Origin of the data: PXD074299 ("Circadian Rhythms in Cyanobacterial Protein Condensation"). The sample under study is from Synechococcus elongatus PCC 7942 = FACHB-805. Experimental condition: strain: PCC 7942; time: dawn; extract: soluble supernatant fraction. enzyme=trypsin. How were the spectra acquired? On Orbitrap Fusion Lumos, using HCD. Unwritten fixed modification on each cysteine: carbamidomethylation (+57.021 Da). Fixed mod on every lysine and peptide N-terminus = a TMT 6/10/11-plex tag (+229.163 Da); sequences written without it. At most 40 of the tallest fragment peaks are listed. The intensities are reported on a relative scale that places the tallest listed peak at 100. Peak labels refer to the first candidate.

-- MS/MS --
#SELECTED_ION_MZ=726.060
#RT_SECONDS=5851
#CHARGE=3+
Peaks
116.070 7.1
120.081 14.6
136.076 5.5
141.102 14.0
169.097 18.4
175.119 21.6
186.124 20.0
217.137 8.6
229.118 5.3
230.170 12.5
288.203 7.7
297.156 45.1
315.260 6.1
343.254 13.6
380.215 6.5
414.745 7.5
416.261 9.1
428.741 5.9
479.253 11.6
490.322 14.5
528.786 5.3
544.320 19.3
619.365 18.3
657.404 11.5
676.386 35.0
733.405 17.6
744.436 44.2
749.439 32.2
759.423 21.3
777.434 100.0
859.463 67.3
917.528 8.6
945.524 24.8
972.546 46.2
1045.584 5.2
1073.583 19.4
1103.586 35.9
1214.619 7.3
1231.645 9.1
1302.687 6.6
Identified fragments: y1 +R = 175.119; y2 +L = 288.203; y3 +Q = 416.261; y4 +Q = 544.320; y5 +L = 657.404; y6 +S = 744.436; y7 +D = 859.463; y8 +L = 972.546; y9 +M = 1103.586; y10 +Q = 1231.645; y11 +A = 1302.687; b1 +L = 343.254; b2 +F = 490.322; b3 +E = 619.365; b4 +G = 676.386; b5 +T = 777.434; b7 +PA = 945.524; b8 +Q = 1073.583; y10-NH3 = 1214.619; b5-H2O = 759.423; a1 = 315.260; a5 = 749.439; a7 = 917.528; a8 = 1045.584; int(PA-CO) = 141.102; int(PA) = 169.097; int(LD) = 229.118; int(PAQ) = 297.156; F immonium = 120.081; cleaved tag = 230.170
Top candidate: LFEGTPAQMLDSLQQLR
How sure: 99%
Molecular formula: C93[13C]4H159N24[15N]O29S
Monoisotopic mass: 2175.1561 Da
Matched intensity: 88%
Backbone bonds with an ion: 16 of 16
Protein: Hydroxyacylglutathione hydrolase (gloB, Q31ND6)
Residues: 148-164
Taxon: Synechococcus elongatus
Observed mass: 2175.158 Da